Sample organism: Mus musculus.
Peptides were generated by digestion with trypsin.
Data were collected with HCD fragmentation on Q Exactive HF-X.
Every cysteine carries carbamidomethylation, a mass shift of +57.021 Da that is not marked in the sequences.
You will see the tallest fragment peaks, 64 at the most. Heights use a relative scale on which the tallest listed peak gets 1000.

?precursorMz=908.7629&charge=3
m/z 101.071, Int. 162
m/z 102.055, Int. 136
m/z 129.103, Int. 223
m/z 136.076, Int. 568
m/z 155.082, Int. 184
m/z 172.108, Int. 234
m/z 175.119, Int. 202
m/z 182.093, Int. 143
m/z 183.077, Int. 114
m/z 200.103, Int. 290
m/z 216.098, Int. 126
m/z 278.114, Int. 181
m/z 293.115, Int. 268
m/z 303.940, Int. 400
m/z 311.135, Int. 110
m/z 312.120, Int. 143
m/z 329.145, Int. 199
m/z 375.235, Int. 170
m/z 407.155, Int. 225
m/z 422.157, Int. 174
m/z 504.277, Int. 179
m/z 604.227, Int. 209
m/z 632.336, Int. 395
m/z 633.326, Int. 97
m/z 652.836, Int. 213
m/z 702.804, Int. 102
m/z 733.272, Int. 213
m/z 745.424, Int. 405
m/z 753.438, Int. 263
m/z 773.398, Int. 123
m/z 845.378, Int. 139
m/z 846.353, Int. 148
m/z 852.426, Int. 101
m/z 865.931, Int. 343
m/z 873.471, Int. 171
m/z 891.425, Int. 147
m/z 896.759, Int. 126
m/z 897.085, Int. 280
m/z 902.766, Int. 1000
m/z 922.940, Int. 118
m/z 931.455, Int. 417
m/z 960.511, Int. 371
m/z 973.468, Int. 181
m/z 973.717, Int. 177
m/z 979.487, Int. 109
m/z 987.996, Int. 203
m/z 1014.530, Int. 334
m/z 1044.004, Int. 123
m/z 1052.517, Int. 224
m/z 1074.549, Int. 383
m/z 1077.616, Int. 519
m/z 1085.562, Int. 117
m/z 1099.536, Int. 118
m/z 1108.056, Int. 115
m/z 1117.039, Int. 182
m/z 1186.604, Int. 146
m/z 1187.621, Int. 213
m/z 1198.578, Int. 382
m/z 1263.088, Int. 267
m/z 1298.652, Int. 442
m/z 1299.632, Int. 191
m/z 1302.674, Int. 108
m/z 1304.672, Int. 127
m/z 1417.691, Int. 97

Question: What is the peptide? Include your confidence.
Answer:
1) QAEYEELMGQKDDLNSQLQESLR	0.99

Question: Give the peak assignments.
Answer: a1 at 101.071 | Imm-E at 102.055 | Imm-Y at 136.076 | a2 at 172.108 | y1 at 175.119 | b2-H2O at 182.093 | b2-NH3 at 183.077 | b2 at 200.103 | internal SQ at 216.098 | internal EY at 293.115 | b3-H2O at 311.135 | b3-NH3 at 312.120 | b3 at 329.145 | y3 at 375.235 | internal EYE at 422.157 | y4 at 504.277 | b5-NH3 at 604.227 | y5 at 632.336 | b12-H2O^2 at 702.804 | b6-NH3 at 733.272 | y6 at 745.424 | y13^2 at 773.398 | b7-H2O at 845.378 | b7-NH3 at 846.353 | y15^2 at 865.931 | y7 at 873.471 | precursor-H2O^3 at 902.766 | y16-NH3^2 at 922.940 | y16^2 at 931.455 | y8 at 960.511 | y17-NH3^2 at 979.487 | y17^2 at 987.996 | y18-NH3^2 at 1044.004 | y18^2 at 1052.517 | y9 at 1074.549 | y19^2 at 1117.039 | y10 at 1187.621 | y20^2 at 1198.578 | y21^2 at 1263.088 | y11 at 1302.674 | y12 at 1417.691